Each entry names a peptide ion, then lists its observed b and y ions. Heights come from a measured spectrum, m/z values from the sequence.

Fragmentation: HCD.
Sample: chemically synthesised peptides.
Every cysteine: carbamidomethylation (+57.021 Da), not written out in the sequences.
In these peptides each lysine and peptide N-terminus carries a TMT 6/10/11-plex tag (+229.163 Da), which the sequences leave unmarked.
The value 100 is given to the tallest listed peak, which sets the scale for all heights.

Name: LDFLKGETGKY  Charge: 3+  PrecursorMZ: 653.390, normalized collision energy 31
343.2543 27 b1
458.2812 61 b2
538.3494 27 b5^2
539.3391 5 y2
566.8602 11 b6^2
596.3605 14 y3
605.3496 11 b3
620.8687 21 y7^2
631.3815 49 b7^2
677.4108 16 y8^2
681.9053 14 b8^2
697.4082 27 y4
710.4160 4 b9^2
718.4337 10 b4
750.9449 100 y9^2
808.4584 47 y10^2
826.4508 4 y5
883.4723 25 y6
1261.7556 2 b7

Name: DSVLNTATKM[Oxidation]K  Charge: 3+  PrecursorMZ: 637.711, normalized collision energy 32
345.1971 100 b1
531.2976 100 b3
644.3817 100 b4
694.9111 100 b9^2

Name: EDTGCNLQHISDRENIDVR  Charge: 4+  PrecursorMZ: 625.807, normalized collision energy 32
175.1190 11 y1
274.1874 100 y2
359.2128 5 b1
451.2462 5 y7^2
451.9005 5 y11^3
474.2397 5 b2
532.2814 3 y13^3
552.2756 11 y9^2
570.2957 3 y14^3
575.2874 5 b3
608.8177 21 y10^2
616.3413 3 y5
632.3089 13 b4
642.7957 13 b9^2
677.3471 39 y11^2
699.3377 5 b10^2
741.3764 18 y12^2
743.0131 84 b17^3
792.3395 13 b5
797.9185 8 y13^2
800.3672 3 b12^2
854.9399 5 y14^2
906.3824 18 b6
1019.4666 5 b7
1147.5251 5 b8

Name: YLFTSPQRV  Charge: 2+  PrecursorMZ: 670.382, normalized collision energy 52
118.0863 3 y1
274.1874 9 y2
344.1928 9 y6^2
393.2336 100 b1
402.2459 1 y3
499.2987 7 y4
506.3176 62 b2
586.3307 3 y5
653.3860 23 b3
687.3784 1 y6
754.4337 7 b4
841.4657 2 b5
947.5309 1 y8